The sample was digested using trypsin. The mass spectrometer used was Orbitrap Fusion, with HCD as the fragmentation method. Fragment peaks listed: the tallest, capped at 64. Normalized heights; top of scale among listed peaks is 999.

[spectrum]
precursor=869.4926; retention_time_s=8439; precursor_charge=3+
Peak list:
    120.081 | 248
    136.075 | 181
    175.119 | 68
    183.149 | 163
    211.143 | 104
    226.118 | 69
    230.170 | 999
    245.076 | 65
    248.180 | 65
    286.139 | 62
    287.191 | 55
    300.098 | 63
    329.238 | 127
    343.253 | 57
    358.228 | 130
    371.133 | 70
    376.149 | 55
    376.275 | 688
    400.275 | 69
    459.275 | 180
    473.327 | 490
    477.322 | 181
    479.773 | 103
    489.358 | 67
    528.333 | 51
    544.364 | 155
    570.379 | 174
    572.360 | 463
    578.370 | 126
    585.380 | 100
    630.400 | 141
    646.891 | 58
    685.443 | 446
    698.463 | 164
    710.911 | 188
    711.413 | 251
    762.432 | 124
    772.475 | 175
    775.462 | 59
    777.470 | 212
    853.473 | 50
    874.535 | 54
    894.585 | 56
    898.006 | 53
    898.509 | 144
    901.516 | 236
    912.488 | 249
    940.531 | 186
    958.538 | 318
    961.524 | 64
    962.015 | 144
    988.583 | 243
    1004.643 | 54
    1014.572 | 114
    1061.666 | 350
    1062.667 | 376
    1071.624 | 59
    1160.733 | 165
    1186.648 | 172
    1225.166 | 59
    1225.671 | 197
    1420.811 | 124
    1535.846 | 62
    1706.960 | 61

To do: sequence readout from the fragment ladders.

The precursor sits at m/z 869.4926 with charge 3+, so the neutral mass is 2605.456 Da.

Starting from water plus a proton (19.018), the y series reads from the C-terminus:
y1 376.275: +357.257 = K(+229.16)
y2 473.327: +97.052 = P
y? 1004.643: +531.316 = a gap (residues unknown)
y? 1061.666: +57.023 = G
y? 1160.733: +99.067 = V
y? 1420.811: +260.078 = possibly E + M
y? 1535.846: +115.035 = D
Difference between MH+ and the last y ion: 1070.62 = a gap (residues unknown)

b series from the N-terminal end, starting value H+ (1.007):
b1 287.191: +286.184 = G with the terminal +229.16
b2 358.228: +71.037 = A
b3 459.275: +101.047 = T
b4 572.360: +113.085 = L/I
b5 685.443: +113.083 = L/I
b6 772.475: +87.032 = S
b7 901.516: +129.041 = E
b8 958.538: +57.022 = G
b9 1071.624: +113.086 = L/I
b10 1186.648: +115.024 = D

Reading, N- to C-terminus: [+229.1629]-GATLLSEGLD<260.078>VG<531.316>PK[+229.1629] (unresolved stretches are given as masses). Any L could be I.

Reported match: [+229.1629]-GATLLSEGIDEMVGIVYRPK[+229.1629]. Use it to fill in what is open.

The gap of 260.078 is EM, calculated 260.083.
The gap of 531.316 is IVYR, calculated 531.317.
Its calculated mass is 2605.456 Da, and the precursor gives 2605.456.

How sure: secure, 99%
What each peak is: [(230.170, "cleaved tag"), (376.275, "y1"), (473.327, "y2"), (572.360, "b4"), (685.443, "b5"), (1062.667, "y7 13C"), (1061.666, "y7"), (958.538, "b8"), (711.413, "y10++ 13C"), (901.516, "b7"), (710.911, "y10++"), (940.531, "b8-H2O"), (136.075, "imm(Y)"), (459.275, "b3"), (772.475, "b6"), (1186.648, "b10"), (1160.733, "y8"), (544.364, "a4"), (358.228, "b2"), (1420.811, "y10"), (245.076, "DE internal"), (1535.846, "y11"), (286.139, "GID internal"), (1071.624, "b9"), (775.462, "y4-NH3"), (287.191, "b1"), (1004.643, "y6"), (874.535, "y5-NH3"), (853.473, "y13++")]